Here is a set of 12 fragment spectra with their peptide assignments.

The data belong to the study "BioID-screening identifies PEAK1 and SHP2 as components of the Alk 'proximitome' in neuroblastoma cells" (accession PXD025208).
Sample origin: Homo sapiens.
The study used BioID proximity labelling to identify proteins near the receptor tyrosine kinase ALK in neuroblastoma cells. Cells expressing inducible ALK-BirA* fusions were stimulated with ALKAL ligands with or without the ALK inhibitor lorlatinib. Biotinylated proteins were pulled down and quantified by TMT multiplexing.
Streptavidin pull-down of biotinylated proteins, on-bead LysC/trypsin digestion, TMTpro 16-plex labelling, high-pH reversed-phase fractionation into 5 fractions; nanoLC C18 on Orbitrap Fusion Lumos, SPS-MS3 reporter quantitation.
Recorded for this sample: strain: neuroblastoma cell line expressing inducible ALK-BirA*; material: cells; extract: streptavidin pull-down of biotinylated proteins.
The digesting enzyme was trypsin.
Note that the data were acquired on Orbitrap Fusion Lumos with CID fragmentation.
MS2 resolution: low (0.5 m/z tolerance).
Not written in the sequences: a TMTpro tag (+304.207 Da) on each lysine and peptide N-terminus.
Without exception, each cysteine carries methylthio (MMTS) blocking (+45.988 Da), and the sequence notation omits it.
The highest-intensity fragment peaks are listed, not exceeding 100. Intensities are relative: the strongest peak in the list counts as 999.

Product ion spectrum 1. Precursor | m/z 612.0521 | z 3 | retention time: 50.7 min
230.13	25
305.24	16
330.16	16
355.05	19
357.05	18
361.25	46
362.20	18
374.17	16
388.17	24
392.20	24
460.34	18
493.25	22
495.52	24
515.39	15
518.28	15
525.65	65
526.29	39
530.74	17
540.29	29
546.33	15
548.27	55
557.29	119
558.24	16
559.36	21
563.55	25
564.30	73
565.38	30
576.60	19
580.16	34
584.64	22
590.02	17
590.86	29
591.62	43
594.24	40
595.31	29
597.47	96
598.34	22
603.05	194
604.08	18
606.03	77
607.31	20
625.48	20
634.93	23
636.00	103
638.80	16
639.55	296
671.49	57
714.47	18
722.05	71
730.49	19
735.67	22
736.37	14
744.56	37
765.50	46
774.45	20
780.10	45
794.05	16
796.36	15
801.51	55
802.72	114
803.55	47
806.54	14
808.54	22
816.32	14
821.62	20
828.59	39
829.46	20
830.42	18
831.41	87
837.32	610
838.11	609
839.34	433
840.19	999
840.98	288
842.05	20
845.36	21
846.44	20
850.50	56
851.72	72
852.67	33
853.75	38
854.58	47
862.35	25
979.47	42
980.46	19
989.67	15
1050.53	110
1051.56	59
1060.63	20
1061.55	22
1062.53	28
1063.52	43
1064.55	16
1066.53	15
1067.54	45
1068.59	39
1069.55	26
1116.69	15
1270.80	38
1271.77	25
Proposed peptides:
1. STAPIAKPLATR (90%)
Elemental formula: C70[13C]14H146N18[15N]4O22
Bonds covered: 8 of 11
Residues whose order the peaks leave open: P4-I5, P8-L9, T11-R12
Explained peaks: y5 at 557.29 | y6^2 at 495.52 | y9 at 1270.80 | y9^2 at 636.00 | y10^2 at 671.49 | y11^2 at 722.05 | b1 at 392.20 | b2 at 493.25 | b3 at 564.30 | b5 at 774.45 | b6 at 845.36 | b7^2 at 639.55 | b9^2 at 744.56 | b10^2 at 780.10 | y5-NH3 at 540.29 | y5 13C at 558.24 | b3 13C at 565.38 | y9 13C at 1271.77

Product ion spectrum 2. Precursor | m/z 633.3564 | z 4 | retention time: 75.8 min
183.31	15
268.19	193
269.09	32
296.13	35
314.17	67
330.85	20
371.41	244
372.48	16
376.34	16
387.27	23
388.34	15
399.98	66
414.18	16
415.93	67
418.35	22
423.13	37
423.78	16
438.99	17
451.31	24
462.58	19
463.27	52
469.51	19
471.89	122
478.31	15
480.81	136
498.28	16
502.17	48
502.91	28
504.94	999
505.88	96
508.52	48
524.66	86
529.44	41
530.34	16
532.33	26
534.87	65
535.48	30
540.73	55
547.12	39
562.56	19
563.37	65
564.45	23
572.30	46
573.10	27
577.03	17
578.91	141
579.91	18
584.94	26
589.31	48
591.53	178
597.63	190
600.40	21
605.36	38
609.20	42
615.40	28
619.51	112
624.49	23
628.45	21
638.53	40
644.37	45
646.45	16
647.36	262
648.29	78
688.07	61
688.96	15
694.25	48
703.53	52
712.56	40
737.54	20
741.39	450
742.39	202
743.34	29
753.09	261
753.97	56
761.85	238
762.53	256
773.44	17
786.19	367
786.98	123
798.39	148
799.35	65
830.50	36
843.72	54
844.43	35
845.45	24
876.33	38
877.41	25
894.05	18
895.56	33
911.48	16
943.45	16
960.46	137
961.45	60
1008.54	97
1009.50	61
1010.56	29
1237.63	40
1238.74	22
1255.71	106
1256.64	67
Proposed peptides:
1. ASPSPTDPVVPAVPIGPPPAGFR (99%)
Elemental formula: C111[13C]7H185N27[15N]2O32
Bonds covered: 10 of 22
Residues whose order the peaks leave open: A1-S2, P3-S4, P5-D7, P11-V13, P14-I15, P18-R23
Explained peaks: y6 at 644.37 | y7 at 741.39 | y7^2 at 371.41 | y8 at 798.39 | y10 at 1008.54 | y10^2 at 504.94 | y13^2 at 638.53 | y14^2 at 688.07 | y15^2 at 737.54 | y16^2 at 786.19 | b2 at 463.27 | b4 at 647.36 | b7 at 960.46 | b7^2 at 480.81 | b9^2 at 578.91 | b10 at 1255.71 | b13^2 at 761.85 | b16^2 at 895.56 | b10-H2O at 1237.63 | b13-H2O^2 at 753.09 | a3 at 532.33 | b4 13C at 648.29 | y7 13C at 742.39 | y8 13C at 799.35 | b7 13C at 961.45 | y10 13C at 1009.50 | b10-H2O 13C at 1238.74 | b10 13C at 1256.64

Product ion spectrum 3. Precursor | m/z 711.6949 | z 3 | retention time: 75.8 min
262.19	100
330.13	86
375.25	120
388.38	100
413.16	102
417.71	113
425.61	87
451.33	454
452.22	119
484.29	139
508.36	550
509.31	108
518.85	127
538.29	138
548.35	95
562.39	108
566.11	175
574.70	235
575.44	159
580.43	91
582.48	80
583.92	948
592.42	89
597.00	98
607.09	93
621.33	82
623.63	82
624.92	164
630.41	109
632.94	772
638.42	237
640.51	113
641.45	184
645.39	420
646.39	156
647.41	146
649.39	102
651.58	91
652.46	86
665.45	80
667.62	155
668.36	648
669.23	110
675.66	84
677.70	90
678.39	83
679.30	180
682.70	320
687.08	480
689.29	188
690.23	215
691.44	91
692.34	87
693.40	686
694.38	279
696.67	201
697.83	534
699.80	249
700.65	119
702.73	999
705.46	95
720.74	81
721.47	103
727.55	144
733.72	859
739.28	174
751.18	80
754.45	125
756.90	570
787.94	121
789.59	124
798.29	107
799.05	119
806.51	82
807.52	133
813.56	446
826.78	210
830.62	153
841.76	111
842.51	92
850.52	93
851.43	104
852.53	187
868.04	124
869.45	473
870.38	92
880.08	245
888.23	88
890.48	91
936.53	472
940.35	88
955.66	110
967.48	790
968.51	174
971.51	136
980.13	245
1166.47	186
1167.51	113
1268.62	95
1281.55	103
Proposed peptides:
1. YGLTLDPEADSEYLSR (99%)
Elemental formula: C88[13C]7H146N20[15N]2O33
Bonds covered: 12 of 15
Residues whose order the peaks leave open: Y1-L3, P7-E8
Explained peaks: y2 at 262.19 | y3 at 375.25 | y4 at 538.29 | y6 at 754.45 | y7 at 869.45 | y8 at 940.35 | y10 at 1166.47 | y10^2 at 583.92 | y11 at 1281.55 | y11^2 at 641.45 | y12^2 at 697.83 | b3 at 638.42 | b5 at 852.53 | b6 at 967.48 | b9^2 at 632.94 | b11^2 at 733.72 | b13^2 at 880.08 | b14^2 at 936.53 | b15^2 at 980.13 | y5-H2O at 649.39 | y7-H2O at 851.43 | b4-H2O at 721.47 | y7 13C at 870.38 | b6 13C at 968.51 | y10 13C at 1167.51

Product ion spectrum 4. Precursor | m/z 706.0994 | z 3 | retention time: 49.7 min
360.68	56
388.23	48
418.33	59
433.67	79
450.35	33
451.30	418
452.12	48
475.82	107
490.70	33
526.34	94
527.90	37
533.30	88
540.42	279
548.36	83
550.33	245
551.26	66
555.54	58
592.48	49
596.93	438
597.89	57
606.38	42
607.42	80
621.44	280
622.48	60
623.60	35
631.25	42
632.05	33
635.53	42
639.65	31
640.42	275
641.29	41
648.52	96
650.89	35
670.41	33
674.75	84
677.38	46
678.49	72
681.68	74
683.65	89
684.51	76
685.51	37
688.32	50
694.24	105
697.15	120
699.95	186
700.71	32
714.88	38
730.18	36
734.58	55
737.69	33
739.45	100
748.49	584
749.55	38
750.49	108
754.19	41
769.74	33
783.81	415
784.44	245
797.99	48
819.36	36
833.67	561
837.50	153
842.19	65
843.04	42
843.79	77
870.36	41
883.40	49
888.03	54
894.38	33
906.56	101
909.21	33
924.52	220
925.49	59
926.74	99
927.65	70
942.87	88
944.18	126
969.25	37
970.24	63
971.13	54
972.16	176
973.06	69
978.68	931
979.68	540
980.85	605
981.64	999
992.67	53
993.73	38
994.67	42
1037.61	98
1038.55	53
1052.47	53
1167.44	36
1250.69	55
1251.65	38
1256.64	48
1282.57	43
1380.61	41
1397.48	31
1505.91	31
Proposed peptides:
1. KENVLSSEAVK (99%)
Elemental formula: C75[13C]21H165N17[15N]6O28
Bonds covered: 8 of 10
Residues whose order the peaks leave open: K1-E2, N3-V4
Explained peaks: y1 at 451.30 | y2 at 550.33 | y3 at 621.44 | y4 at 750.49 | y5 at 837.50 | y6 at 924.52 | y7 at 1037.61 | y9 at 1250.69 | b4^2 at 540.42 | b5^2 at 596.93 | b6^2 at 640.42 | b8^2 at 748.49 | b9^2 at 783.81 | b10^2 at 833.67 | y2-NH3 at 533.30 | y6-H2O at 906.56 | b8-H2O^2 at 739.45 | y1 13C at 452.12 | y2 13C at 551.26 | y3 13C at 622.48 | y6 13C at 925.49 | y7 13C at 1038.55 | y9 13C at 1251.65

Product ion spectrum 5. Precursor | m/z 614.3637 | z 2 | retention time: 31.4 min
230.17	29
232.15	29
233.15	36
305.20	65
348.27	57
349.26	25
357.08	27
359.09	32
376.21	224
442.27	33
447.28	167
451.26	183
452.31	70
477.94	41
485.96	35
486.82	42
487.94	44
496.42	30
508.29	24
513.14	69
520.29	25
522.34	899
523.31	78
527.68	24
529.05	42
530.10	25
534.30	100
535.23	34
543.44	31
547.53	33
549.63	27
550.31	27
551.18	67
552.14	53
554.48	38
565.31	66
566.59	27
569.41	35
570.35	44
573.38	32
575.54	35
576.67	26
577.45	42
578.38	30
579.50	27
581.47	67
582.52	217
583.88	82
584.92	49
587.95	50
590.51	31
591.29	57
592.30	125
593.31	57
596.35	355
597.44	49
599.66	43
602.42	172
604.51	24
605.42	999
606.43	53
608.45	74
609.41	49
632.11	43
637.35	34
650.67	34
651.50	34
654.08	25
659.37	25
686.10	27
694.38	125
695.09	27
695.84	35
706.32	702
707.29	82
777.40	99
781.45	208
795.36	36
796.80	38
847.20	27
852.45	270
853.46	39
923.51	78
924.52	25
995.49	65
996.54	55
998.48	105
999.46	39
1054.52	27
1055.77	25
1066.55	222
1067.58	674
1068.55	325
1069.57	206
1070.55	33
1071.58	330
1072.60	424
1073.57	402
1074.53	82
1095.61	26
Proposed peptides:
1. AASGDAK (99%)
Elemental formula: C40[13C]14H92N10[15N]4O17
Bonds covered: 6 of 6
Residues whose order the peaks leave open: none
Explained peaks: y1 at 451.26 | y2 at 522.34 | y3 at 637.35 | y4 at 694.38 | y5 at 781.45 | y6 at 852.45 | b1 at 376.21 | b2 at 447.28 | b3 at 534.30 | b4 at 591.29 | b5 at 706.32 | b6 at 777.40 | b4-H2O at 573.38 | a1 at 348.27 | precursor-H2O^2 at 605.42 | y1 13C at 452.31 | y2 13C at 523.31 | b3 13C at 535.23 | b5 13C at 707.29 | y6 13C at 853.46

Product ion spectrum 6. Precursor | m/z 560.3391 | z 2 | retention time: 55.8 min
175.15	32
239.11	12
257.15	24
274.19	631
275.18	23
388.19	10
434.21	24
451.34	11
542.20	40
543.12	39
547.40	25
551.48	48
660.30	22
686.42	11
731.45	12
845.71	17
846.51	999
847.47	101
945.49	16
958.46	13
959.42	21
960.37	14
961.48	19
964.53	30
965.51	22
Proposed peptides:
1. EIIADVR (99%)
Elemental formula: C43[13C]7H87N11[15N]2O15
Bonds covered: 6 of 6
Residues whose order the peaks leave open: none
Explained peaks: y1 at 175.15 | y2 at 274.19 | b1 at 434.21 | b2 at 547.40 | b3 at 660.30 | b4 at 731.45 | b5 at 846.51 | y2-NH3 at 257.15 | precursor-H2O^2 at 551.48 | b5 13C at 847.47

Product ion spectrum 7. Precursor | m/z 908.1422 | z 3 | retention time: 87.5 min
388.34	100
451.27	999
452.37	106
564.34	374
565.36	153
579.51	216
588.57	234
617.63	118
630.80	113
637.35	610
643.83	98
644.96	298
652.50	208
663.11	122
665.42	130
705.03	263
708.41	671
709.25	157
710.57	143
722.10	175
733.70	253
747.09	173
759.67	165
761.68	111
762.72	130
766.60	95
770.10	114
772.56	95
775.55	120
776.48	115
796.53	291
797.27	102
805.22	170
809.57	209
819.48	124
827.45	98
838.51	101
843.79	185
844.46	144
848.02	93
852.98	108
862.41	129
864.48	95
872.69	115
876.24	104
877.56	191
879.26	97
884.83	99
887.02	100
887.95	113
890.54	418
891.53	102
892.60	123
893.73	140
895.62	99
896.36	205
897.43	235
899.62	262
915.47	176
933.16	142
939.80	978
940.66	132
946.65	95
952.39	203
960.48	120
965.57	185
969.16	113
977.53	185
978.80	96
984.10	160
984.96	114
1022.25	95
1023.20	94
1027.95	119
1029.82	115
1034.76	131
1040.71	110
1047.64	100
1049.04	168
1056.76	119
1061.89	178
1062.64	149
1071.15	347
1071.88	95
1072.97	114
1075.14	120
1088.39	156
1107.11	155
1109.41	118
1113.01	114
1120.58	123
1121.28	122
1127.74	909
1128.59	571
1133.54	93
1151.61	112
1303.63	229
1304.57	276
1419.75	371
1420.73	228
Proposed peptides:
1. QIEGLDQSMLPQYCTTIK (99%)
Elemental formula: C106[13C]14H198N24[15N]4O36S3
Bonds covered: 8 of 17
Residues whose order the peaks leave open: Q1-L5, Q7-L10, P11-Y13
Explained peaks: y1 at 451.27 | y2 at 564.34 | y3 at 665.42 | y4 at 766.60 | y5 at 915.47 | y8 at 1303.63 | y13^2 at 939.80 | b6 at 960.48 | b10 at 1419.75 | b10^2 at 710.57 | b5-H2O at 827.45 | b16-H2O^2 at 1071.15 | b17-H2O^2 at 1127.74 | y1 13C at 452.37 | y2 13C at 565.36 | b10 13C at 1420.73

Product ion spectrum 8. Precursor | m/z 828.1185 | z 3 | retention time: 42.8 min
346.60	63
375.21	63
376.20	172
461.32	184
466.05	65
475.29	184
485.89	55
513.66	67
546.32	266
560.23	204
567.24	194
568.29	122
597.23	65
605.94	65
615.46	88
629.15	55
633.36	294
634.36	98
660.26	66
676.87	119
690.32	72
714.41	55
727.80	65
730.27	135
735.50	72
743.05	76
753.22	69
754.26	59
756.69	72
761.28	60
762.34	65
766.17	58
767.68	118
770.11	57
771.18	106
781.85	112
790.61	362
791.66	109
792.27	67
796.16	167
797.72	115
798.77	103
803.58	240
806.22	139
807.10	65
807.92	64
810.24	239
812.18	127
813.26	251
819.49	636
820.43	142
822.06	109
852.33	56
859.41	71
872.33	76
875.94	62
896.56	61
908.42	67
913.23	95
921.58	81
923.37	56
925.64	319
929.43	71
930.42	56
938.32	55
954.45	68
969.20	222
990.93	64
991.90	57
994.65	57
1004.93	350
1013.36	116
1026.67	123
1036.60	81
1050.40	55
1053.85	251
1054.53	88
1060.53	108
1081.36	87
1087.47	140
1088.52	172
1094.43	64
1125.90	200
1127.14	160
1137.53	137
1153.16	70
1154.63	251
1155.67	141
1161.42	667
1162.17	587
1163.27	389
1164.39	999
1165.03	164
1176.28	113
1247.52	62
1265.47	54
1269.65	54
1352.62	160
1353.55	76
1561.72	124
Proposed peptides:
1. AVASPEATVSQTDENKAR (99%)
Elemental formula: C92[13C]14H178N26[15N]4O37
Bonds covered: 11 of 17
Residues whose order the peaks leave open: A7-V9, S10-Q11, E14-A17
Explained peaks: y5 at 921.58 | y5^2 at 461.32 | y6 at 1036.60 | y7 at 1137.53 | y9 at 1352.62 | y9^2 at 676.87 | y14^2 at 925.64 | y15^2 at 969.20 | y16^2 at 1004.93 | y17^2 at 1053.85 | b1 at 376.20 | b2 at 475.29 | b3 at 546.32 | b4 at 633.36 | b5 at 730.27 | b6 at 859.41 | b13 at 1561.72 | b13^2 at 781.85 | b17^2 at 1154.63 | y12-H2O^2 at 803.58 | b4-H2O at 615.46 | b4 13C at 634.36 | y9 13C at 1353.55

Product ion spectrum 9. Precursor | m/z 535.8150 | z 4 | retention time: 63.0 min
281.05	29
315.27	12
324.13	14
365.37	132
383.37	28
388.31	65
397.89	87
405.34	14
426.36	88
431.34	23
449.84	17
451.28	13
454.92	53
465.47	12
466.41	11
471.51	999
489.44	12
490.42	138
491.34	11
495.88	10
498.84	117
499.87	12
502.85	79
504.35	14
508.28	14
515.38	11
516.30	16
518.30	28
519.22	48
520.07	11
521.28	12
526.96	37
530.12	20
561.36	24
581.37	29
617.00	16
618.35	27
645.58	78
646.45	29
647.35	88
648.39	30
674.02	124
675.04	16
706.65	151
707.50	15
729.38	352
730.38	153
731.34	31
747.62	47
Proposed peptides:
1. AASIFGGAKPVDTAAR (90%)
Elemental formula: C83[13C]14H160N22[15N]4O27
Bonds covered: 5 of 15
Residues whose order the peaks leave open: A1-I4, G7-A8, P10-R16
Explained peaks: y7 at 729.38 | y7^2 at 365.37 | y8^2 at 581.37 | y10^2 at 645.58 | y11^2 at 674.02 | y12^2 at 747.62 | y12^3 at 498.84 | b4 at 647.35 | b5^2 at 397.89 | b6^2 at 426.36 | b8^2 at 490.42 | b9^2 at 706.65 | b4 13C at 648.39 | y7 13C at 730.38

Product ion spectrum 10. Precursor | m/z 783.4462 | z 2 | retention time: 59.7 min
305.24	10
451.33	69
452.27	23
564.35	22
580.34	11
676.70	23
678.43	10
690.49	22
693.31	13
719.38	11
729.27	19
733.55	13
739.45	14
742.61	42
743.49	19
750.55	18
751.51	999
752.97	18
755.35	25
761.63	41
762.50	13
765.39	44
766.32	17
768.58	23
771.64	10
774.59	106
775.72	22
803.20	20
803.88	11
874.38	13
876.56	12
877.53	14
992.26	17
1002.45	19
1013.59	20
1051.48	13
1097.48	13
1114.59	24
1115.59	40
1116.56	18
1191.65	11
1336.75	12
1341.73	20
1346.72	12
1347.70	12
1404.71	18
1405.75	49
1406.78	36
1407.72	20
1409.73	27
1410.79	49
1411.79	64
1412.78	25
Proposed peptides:
1. M[+15.9949]TSFTNLK (90%)
Elemental formula: C57[13C]14H118N12[15N]4O20S
Bonds covered: 4 of 7
Residues whose order the peaks leave open: T2-T5
Explained peaks: y1 at 451.33 | y2 at 564.35 | y3 at 678.43 | y7 at 1114.59 | b1 at 452.27 | b6 at 1002.45 | b7 at 1115.59 | y4-H2O at 761.63 | precursor-H2O^2 at 774.59 | b7 13C at 1116.56

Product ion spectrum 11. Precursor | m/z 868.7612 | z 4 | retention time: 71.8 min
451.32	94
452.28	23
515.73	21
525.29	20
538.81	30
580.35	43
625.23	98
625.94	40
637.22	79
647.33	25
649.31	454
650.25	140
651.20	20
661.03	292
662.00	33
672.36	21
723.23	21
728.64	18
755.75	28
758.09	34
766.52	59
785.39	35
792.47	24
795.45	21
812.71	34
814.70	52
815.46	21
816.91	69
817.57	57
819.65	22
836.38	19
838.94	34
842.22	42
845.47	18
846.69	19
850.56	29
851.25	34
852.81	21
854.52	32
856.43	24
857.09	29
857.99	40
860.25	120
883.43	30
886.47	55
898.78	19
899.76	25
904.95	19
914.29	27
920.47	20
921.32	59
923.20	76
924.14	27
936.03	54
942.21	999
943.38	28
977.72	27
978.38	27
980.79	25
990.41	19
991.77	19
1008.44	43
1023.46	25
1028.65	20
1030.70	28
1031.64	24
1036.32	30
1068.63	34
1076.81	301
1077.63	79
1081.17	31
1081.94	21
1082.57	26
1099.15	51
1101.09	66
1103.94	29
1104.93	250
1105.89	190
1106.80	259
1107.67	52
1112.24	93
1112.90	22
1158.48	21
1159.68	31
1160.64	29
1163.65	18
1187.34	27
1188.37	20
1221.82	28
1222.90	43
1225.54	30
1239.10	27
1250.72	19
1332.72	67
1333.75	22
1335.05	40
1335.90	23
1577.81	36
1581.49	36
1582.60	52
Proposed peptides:
1. TQDPAKAPNTPDILEIEFKK (99%)
Elemental formula: C133[13C]28H263N29[15N]8O45
Bonds covered: 6 of 19
Residues whose order the peaks leave open: T1-D3, P4-K6, P8-I16, F18-K19
Explained peaks: y1 at 451.32 | y3 at 1030.70 | y4 at 1159.68 | y13^2 at 1076.81 | y14^2 at 1112.24 | y17^3 at 942.21 | b3 at 649.31 | b6^2 at 625.23 | b7^2 at 661.03 | y1 13C at 452.28 | b3 13C at 650.25 | y4 13C at 1160.64

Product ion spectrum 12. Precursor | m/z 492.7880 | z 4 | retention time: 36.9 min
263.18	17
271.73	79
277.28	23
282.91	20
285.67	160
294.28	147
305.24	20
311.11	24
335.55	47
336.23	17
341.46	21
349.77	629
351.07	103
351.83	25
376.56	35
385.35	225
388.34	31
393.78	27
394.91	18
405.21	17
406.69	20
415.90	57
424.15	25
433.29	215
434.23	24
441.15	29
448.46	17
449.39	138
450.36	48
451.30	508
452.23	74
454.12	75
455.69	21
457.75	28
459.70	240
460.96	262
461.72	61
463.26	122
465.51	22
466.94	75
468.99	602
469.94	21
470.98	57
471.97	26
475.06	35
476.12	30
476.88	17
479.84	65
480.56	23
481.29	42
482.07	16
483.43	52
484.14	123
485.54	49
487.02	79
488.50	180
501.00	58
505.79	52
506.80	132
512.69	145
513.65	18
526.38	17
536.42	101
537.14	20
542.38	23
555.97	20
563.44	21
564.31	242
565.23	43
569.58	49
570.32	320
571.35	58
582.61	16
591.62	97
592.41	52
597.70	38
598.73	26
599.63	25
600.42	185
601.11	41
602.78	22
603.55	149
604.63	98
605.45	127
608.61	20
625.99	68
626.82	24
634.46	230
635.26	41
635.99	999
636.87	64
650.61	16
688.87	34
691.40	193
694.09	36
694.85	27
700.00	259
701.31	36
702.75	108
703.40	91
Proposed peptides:
1. QHQAQLQEHIK (99%)
Elemental formula: C74[13C]14H144N22[15N]4O24
Bonds covered: 8 of 10
Residues whose order the peaks leave open: L6-E8
Explained peaks: y1 at 451.30 | y2 at 564.31 | y6^2 at 536.42 | y7^2 at 600.42 | y8^2 at 635.99 | y9^2 at 700.00 | b1 at 433.29 | b2 at 570.32 | b2^2 at 285.67 | b3^2 at 349.77 | b4^2 at 385.35 | b5^2 at 449.39 | b8^2 at 634.46 | b9^2 at 702.75 | b9^3 at 468.99 | precursor-H2O^4 at 488.50 | b1 13C at 434.23 | y1 13C at 452.23 | y2 13C at 565.23 | b2 13C at 571.35